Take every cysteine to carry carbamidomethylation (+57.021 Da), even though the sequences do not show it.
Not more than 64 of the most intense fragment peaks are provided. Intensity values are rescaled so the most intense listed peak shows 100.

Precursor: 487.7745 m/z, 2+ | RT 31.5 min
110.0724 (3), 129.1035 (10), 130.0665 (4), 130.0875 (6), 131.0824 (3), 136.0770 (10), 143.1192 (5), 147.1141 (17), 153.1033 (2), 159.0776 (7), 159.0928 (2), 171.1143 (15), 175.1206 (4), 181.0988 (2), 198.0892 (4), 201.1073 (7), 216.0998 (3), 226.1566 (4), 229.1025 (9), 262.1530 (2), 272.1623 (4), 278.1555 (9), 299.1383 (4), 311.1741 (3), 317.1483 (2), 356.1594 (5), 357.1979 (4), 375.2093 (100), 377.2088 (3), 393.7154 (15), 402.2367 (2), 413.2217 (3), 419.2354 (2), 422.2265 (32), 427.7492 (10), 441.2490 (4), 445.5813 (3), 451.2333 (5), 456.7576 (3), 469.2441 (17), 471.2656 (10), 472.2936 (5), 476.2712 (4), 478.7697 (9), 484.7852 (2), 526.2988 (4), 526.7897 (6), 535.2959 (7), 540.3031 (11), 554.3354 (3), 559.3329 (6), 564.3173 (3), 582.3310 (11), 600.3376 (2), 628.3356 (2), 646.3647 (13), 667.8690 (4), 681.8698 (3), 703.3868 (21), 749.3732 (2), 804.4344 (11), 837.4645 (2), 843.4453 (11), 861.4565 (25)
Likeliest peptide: LGTGSAIPMK
Match confidence: secure, 99%
Mods: none | Molecular formula: C42H75N11O13S | Precursor error: +8.0 ppm | Backbone bonds with an ion: 8 of 9 | Source protein: Zinc phosphodiesterase ELAC protein 2 (ELAC2, Q9BQ52) | Order not shown by the fragments: A6-I7
Interpreted peaks:
mz,ion
375.2093,y3
422.2265,y9-H2O 2+
861.4565,y9
703.3868,y7
147.1141,y1
469.2441,b6-H2O
393.7154,y8-H2O 2+
171.1143,b2
646.3647,y6
843.4453,y9-H2O
582.3310,b7-H2O
804.4344,y8
471.2656,y4-NH3
129.1035,y1-H2O
278.1555,y2
478.7697,parent-H2O 2+
229.1025,internal PM
201.1073,internal PM-CO
159.0776,internal GT
559.3329,y5
130.0875,y1-NH3
143.1192,a2
198.0892,internal GTG-H2O
272.1623,b3
357.1979,y3-H2O
311.1741,b4-H2O
216.0998,internal GTG
413.2217,internal AIPM
131.0824,internal GT-CO
153.1033,b2-H2O
317.1483,internal TGSA
600.3376,b7

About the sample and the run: Sample species: Homo sapiens. The fragments were produced by HCD.